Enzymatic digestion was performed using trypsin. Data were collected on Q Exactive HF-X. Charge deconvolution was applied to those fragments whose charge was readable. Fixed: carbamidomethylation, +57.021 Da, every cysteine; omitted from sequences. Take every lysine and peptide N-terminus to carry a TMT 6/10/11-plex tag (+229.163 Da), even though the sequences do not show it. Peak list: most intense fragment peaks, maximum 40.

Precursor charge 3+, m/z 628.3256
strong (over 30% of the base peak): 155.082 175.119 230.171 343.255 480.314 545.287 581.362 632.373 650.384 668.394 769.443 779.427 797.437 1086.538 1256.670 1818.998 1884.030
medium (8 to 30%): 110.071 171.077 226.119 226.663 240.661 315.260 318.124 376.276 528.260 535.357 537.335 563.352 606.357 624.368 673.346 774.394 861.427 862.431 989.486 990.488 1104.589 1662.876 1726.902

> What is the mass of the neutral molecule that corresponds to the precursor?
1881.955 Da, obtained as 3 × (m/z − 1.00728).

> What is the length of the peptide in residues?
15 residues in total.

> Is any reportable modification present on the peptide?
No, none.

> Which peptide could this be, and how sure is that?
  LHTSEPGASTQPLCR [near certain]

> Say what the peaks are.
m/z 545.287: y4
m/z 230.171: tag ion
m/z 650.384: b4-H2O
m/z 797.437: b5
m/z 480.314: b2
m/z 343.255: b1
m/z 581.362: b3
m/z 155.082: internal PG
m/z 1086.538: y10
m/z 779.427: b5-H2O
m/z 175.119: y1
m/z 668.394: b4
m/z 769.443: a5
m/z 563.352: b3-H2O
m/z 528.260: y4-NH3
m/z 226.119: internal QP
m/z 240.661: b2++
m/z 774.394: y6
m/z 110.071: Imm-H
m/z 318.124: y2-NH3
m/z 315.260: a1
m/z 989.486: y9
m/z 861.427: y7
m/z 673.346: y5